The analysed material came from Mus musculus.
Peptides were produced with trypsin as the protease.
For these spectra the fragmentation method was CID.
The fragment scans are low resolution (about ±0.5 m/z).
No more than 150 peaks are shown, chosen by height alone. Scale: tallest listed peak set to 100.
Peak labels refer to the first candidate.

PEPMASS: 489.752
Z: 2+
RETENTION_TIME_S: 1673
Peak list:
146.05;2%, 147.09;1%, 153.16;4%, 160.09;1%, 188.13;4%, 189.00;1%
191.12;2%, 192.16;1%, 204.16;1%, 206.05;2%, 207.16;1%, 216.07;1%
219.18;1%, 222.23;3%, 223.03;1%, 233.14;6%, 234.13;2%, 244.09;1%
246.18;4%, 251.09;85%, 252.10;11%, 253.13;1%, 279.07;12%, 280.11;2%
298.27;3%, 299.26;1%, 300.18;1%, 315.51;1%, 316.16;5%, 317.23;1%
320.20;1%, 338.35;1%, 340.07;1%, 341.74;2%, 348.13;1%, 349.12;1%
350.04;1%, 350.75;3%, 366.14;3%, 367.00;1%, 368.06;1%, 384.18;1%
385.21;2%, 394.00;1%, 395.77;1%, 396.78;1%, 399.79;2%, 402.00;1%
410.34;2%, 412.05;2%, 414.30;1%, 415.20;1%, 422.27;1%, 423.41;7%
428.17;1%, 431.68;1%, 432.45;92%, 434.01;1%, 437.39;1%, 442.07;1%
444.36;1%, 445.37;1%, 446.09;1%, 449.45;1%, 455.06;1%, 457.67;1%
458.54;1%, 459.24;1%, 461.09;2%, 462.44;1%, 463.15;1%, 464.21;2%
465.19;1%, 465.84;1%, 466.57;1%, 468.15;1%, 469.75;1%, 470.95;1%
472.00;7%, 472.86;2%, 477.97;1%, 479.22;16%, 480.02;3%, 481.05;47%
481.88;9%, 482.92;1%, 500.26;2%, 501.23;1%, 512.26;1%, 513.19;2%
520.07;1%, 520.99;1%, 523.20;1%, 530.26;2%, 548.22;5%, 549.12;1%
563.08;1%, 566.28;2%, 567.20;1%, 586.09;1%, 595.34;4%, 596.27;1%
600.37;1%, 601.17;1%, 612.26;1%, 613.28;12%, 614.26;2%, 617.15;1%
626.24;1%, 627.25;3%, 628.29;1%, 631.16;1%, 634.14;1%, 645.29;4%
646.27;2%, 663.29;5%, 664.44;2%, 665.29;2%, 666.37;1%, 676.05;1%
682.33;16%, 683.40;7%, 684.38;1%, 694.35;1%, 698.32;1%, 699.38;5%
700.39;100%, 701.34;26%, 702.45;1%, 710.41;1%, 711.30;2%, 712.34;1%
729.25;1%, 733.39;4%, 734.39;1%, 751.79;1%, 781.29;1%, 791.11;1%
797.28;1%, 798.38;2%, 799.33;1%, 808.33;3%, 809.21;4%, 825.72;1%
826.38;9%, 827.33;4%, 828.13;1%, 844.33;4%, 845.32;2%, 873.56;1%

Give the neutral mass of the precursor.
In daltons, 977.489, from (m/z − 1.00728) × 2.

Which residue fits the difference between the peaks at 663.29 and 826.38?
Between the peaks lies a gap of 163.09, matching tyrosine (Y), for which the residue mass is 163.06.

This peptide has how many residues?
Its length is 7 residues.

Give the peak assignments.
y5 700.39 | y6^2+ 432.45 | a2 251.09 | p-H2O^2+ 481.05 | y5 isotope 701.34 | y5-H2O 682.33 | y3 479.22 | b2 279.07 | y4 613.28 | b6 826.38 | b5 663.29 | y2 316.16 | y1 153.16 | y4-H2O 595.34 | b5-H2O 645.29 | b6 isotope 827.33 | y5^2+ 350.75 | b6-H2O 808.33 | b3 366.14 | y3 isotope 480.02 | y4 isotope 614.26 | a6 798.38 | b4 500.26 | b5 isotope 664.44 | y4-H2O isotope 596.27 | b4 isotope 501.23

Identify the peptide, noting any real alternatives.
- DYSK(+6.02)YYK(+6.02) - 99%

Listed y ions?
y1, y2, y3, y4, y5 and y6.

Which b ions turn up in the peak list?
b2, b3, b4, b5 and b6.

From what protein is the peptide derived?
Keratin, type I cytoskeletal 10 (Krt10, P02535), residues 193 to 199; it is shared, with other genes numbering 1.